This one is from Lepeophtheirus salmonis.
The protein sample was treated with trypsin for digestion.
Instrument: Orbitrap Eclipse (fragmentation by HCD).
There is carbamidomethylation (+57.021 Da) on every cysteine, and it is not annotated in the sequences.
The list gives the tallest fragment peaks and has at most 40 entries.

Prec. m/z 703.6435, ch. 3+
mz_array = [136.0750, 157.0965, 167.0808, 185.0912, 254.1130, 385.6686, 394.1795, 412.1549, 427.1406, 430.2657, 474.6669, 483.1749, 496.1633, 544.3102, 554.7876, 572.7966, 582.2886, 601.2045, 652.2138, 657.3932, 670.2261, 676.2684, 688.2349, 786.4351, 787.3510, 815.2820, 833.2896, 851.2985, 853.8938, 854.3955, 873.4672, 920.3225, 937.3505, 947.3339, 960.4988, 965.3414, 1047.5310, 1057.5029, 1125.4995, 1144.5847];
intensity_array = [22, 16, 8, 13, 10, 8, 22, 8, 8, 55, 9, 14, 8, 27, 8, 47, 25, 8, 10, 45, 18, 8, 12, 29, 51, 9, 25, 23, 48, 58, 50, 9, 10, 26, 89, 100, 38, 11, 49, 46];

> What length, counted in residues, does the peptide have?
Its length is 19 residues.

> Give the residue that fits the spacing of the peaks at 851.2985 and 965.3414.
gap=114.0429; residue=asparagine (N); residue mass=114.0429

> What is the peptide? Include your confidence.
1. ECHSSSYNPSSSELNPSVK (confidence 0.99)

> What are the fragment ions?
965.3414 [b8]; 960.4988 [y9]; 430.2657 [y4]; 873.4672 [y8]; 572.7966 [y11(2+)]; 1144.5847 [y11]; 657.3932 [y6]; 1047.5310 [y10]; 786.4351 [y7]; 544.3102 [y5]; 947.3339 [b8-18]; 833.2896 [b7-18]; 851.2985 [b7]; 136.0750 [imm Y]; 670.2261 [b6-18]; 157.0965 [int. PS-28]; 483.1749 [b8(2+)]; 185.0912 [int. PS]; 688.2349 [b6]; 937.3505 [a8]; 496.1633 [b4-18]; 427.1406 [b3]; 601.2045 [b5]; 167.0808 [int. PS-18]